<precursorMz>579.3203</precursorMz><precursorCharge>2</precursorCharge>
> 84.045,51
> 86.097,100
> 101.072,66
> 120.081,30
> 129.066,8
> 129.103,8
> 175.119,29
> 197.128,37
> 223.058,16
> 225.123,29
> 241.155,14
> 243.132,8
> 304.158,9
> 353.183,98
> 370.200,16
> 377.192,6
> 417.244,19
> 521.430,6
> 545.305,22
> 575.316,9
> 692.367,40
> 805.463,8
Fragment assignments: 175.119: y1, 304.158: y2, 417.244: y3, 545.305: y4, 692.367: y5, 805.463: y6, 225.123: b2, 353.183: b3, 84.045: a1, 197.128: a2, 243.132: int(LE), 86.097: Imm-L/I, 101.072: Imm-Q, 120.081: Imm-F
Peptide: [Gln->pyro-Glu]-QIQLFQLER (prob. 0.99)
Formula: C53H84N14O15
Calculated mass: 1156.6241 Da
Error: +1.7 ppm
Share of listed intensity explained: 87%
Backbone bonds with an ion: 7 of 8
Protein: Thioredoxin domain-containing protein (SMACR_01003, A0A8S8ZHF7)
Residues: 582-590
Protein's organism: Sordaria macrospora
Order not fixed by the main ion series: Q1-I2

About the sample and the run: The sample was obtained from Sordaria macrospora. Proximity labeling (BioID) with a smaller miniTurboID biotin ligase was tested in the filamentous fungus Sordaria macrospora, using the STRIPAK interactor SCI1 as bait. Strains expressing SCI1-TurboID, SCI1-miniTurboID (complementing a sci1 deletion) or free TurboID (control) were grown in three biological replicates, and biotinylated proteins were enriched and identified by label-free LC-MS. Experimental condition: material: mycelium, biotin affinity-enriched proteins; medium: Biomalt maize medium. The digestion used trypsin. MS used: Q Exactive HF. Charge deconvolution was applied to those fragments whose charge was readable.